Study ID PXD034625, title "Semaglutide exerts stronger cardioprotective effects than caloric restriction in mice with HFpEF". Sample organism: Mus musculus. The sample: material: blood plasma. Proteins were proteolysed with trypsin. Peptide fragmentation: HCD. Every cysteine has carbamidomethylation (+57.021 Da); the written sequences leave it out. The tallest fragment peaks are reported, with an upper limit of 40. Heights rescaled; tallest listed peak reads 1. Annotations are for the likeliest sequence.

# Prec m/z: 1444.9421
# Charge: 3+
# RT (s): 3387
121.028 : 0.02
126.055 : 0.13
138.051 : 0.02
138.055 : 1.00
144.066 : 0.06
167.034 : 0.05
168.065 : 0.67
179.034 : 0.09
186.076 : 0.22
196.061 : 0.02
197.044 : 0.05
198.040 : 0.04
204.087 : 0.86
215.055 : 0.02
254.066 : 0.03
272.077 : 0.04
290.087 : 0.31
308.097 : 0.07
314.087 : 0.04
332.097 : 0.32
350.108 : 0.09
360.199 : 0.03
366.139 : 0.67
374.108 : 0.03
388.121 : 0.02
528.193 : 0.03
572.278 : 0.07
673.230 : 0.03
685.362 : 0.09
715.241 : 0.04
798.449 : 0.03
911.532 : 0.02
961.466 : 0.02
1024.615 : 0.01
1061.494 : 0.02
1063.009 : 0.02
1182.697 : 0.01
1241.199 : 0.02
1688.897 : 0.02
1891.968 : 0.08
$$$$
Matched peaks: ox HexNAc fragment 138.055, ox HexNAc fragment 144.066, ox HexNAc-2H2O 168.065, ox HexNAc-H2O 186.076, ox HexNAc 204.087, ox NeuGc-H2O 290.087, ox NeuGc 308.097, y3 360.199, ox HexHexNAc 366.139, ox Hex2HexNAc 528.193, y5 572.278, y6 685.362, y7 798.449, y8 911.532, y9 1024.615, Y0 1688.897, Y1 1891.968
Best hit: YTGN[+2642.9210]ASALLILPDQGR with an M+1 precursor, 90%
Modifications: an N-glycan of composition HexNAc6Hex5NeuGc2 on N4
Elemental formula: C174H283N29O97
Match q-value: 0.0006
Protein: Serine protease inhibitor A3K (Serpina3k, P07759)
Protein positions: 267-282
Observed mass: 4331.804 Da (M+1 peak)